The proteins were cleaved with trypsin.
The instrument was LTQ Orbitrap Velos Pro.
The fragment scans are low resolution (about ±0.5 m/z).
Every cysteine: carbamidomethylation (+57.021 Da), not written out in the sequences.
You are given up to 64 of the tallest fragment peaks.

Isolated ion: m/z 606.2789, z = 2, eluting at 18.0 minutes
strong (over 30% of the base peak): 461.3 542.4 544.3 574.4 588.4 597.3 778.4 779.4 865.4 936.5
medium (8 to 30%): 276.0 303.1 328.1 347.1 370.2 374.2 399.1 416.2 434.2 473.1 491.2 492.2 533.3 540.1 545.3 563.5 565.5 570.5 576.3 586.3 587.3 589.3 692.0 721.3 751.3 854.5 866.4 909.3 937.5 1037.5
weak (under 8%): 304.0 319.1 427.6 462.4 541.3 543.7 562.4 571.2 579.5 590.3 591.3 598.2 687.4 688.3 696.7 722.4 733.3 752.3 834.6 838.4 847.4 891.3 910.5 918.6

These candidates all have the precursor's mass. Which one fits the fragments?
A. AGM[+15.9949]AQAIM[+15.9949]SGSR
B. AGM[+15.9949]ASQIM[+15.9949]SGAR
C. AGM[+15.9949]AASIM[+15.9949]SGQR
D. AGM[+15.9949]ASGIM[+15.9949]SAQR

Answer: D
Count of matched b and y ions: 8 for A, 12 for B, 9 for C and 17 for D.

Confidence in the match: 0.99
Identified fragments:
b3: 276.0
y2: 303.1
a4: 319.1
b4: 347.1
y3: 374.2
b5-H2O: 416.2
b5: 434.2
y4: 461.3
y4 iso1: 462.4
b6-H2O: 473.1
b6: 491.2
y10(2+): 542.4
b7-H2O: 586.3
y5-NH3: 591.3
parent-H2O(2+): 597.3
y6: 721.3
y6 iso1: 722.4
b8-H2O: 733.3
b8: 751.3
b8 iso1: 752.3
y7: 778.4
y7 iso1: 779.4
b9: 838.4
y8-H2O: 847.4
y8: 865.4
y8 iso1: 866.4
b10-H2O: 891.3
b10: 909.3
b10 iso1: 910.5
y9: 936.5
y9 iso1: 937.5
b11: 1037.5